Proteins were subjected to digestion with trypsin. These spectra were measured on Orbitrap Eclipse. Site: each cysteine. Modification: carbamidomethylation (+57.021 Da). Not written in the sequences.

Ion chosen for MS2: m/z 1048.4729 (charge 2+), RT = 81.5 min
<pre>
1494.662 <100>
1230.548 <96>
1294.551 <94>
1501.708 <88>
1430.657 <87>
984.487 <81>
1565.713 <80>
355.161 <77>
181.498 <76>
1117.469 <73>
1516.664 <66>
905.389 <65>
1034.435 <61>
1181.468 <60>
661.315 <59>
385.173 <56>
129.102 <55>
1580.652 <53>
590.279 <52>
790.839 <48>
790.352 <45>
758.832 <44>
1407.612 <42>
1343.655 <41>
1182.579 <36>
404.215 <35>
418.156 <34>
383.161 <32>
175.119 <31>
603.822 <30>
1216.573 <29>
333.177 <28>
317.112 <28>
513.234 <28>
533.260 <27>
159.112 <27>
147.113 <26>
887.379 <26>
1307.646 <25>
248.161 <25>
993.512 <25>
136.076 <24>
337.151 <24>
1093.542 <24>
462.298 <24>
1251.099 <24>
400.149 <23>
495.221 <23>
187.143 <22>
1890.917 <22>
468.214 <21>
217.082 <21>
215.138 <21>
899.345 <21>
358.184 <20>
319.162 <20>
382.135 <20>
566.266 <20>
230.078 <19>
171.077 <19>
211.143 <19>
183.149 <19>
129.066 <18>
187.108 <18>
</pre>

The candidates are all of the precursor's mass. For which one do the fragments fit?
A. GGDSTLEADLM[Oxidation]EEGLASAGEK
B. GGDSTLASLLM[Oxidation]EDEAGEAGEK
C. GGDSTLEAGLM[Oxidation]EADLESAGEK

Answer: B

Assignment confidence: 0.99
Peak identities: y1-H2O at 129.102, y1 at 147.113, b3 at 230.078, b4 at 317.112, y3 at 333.177, b5-H2O at 400.149, y4 at 404.215, b5 at 418.156, b6-H2O at 513.234, y5 at 533.260, y6 at 590.279, y7 at 661.315, y8 at 790.352, y9-H2O at 887.379, y9 at 905.389, y10 at 1034.435, y11-CH4SO at 1117.469, y11 at 1181.468, y12-CH4SO at 1230.548, y12 at 1294.551, y13 at 1407.612, y14 at 1494.662, y15-CH4SO at 1501.708, y15 at 1565.713